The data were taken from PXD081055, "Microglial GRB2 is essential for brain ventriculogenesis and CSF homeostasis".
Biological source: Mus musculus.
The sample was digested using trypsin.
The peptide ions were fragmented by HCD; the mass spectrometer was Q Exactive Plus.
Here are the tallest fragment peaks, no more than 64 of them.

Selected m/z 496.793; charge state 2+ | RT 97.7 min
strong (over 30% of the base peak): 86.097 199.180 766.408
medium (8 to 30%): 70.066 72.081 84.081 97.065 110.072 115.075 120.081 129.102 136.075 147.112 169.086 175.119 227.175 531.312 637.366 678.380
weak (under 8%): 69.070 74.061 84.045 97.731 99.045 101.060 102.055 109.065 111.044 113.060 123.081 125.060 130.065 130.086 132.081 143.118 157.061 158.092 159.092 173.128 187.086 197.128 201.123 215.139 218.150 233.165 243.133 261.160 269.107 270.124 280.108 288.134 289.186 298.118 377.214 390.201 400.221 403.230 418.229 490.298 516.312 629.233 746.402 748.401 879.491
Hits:
1. LIEFLTTR 99%
Mods: none | Cleavages seen: 6 of 7 | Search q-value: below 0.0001 | From protein: Protein furry homolog (Fry, E9Q8I9) | Protein positions: 1795-1802 | Neutral mass: 991.571 Da | Residues whose order the peaks leave open: none
Peaks accounted for: y(1) 175.119, y(3) 377.214, y(4) 490.298, y(5) 637.366, y(6) 766.408, y(7) 879.491, b(2) 227.175, y(1)-NH3 158.092, y(6)-H2O 748.401, a(2) 199.180, internal-LT-H2O 197.128, internal-LT 215.139, internal-FL-CO 233.165, internal-IE 243.133, internal-FL 261.160, internal-IEF 390.201, T immonium 74.061, E-H2O immonium 84.045, L/I immonium 86.097, E immonium 102.055, F immonium 120.081
Probably co-isolated: EWFLEAAK/2 at m/z 497.26, with y(1) 147.112, y(2) 218.150, y(3) 289.186, y(4) 418.229, y(5) 531.312, y(6) 678.380